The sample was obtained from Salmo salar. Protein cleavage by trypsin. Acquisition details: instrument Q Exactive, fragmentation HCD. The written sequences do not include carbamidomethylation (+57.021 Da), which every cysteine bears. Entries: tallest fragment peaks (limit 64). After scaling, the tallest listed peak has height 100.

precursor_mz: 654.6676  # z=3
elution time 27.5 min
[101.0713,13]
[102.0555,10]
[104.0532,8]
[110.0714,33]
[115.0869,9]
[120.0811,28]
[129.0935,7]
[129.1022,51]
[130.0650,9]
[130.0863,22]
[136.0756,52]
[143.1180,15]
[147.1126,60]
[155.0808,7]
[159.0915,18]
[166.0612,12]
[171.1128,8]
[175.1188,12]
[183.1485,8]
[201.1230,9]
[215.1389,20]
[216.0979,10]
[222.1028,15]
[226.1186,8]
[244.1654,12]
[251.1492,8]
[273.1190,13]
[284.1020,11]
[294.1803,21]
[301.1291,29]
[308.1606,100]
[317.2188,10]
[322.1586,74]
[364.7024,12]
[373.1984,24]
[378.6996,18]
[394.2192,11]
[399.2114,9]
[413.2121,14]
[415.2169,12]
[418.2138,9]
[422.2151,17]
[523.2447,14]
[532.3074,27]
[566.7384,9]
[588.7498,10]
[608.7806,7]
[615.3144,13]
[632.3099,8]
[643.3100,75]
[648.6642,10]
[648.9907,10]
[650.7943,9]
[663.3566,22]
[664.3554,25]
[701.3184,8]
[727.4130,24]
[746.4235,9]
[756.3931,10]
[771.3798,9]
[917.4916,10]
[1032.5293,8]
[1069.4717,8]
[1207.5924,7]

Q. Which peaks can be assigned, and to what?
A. 147.1126 is y1 +K, 317.2188 is y3 +GI, 532.3074 is y5 +SQ, 1032.5293 is y10, 643.3100 is b4, 322.1586 is b4²⁺, 756.3931 is b5 +L, 378.6996 is b5²⁺, 422.2151 is b6²⁺ +S, 523.2447 is b8²⁺ +SD, 608.7806 is b10²⁺ +GN, 129.1022 is y1-H2O, 130.0863 is y1-NH3, 413.2121 is b6-H2O²⁺, 650.7943 is b11-NH3²⁺, 615.3144 is a4, 648.6642 is p-H2O³⁺, 648.9907 is p-NH3³⁺, 143.1180 is int GI-CO, 171.1128 is int GI, 201.1230 is int LS, 215.1389 is int TL, 216.0979 is int NT, 251.1492 is int HL, 273.1190 is int GNT, 101.0713 is immonium Q, 110.0714 is immonium H, 136.0756 is immonium Y, 159.0915 is immonium W

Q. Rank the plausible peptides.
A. RYWHLSSDGNTLSQGIK (99%)

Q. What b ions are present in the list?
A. b4, b5, b6, b8 and b10.

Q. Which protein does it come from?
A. Transcobalamin-2 (TCO2, C0H8M3), residues 393 to 409.